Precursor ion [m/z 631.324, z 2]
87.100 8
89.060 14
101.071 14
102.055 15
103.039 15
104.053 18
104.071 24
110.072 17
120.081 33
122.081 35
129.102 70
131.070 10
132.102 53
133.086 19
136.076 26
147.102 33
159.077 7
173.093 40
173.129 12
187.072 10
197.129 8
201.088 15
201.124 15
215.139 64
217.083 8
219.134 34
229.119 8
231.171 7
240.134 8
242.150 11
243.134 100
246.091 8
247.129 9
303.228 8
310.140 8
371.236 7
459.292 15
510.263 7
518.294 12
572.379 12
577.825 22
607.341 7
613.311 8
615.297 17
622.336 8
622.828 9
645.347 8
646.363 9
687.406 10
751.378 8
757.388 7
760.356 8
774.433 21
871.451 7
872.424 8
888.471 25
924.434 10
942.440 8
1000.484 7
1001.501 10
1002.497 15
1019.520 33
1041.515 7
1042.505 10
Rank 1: LEMNSDLKAQL
Certainty: 0.99
Elemental formula: C53H92N14O19S
Monoisotopic mass: 1260.6384 Da
Matched intensity: 38%
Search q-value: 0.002
Taxon: Homo sapiens
Stretches of unproven order: L1-E2, K8-A9
Fragment matches: immonium Q 101.07; immonium E 102.06; immonium M 104.05; y1 132.10; a2 215.14; y2-H2O 242.15; b2 243.13; y4 459.29; y9(2+) 510.26; y5 572.38; y6 687.41; y7 774.43; y8-NH3 871.45; y8 888.47; y9-H2O 1001.50; b9 1002.50; y9 1019.52

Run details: Sampled organism(s): Homo sapiens. Sample conditions: strain: HMy2.C1R transfected with HLA-B*40:02; material: B lymphoblastoid cells; extract: HLA class I-bound peptides (W6/32 immunoaffinity, acid elution). Enzyme: none (no digestion step). Data were collected with HCD fragmentation on Q Exactive.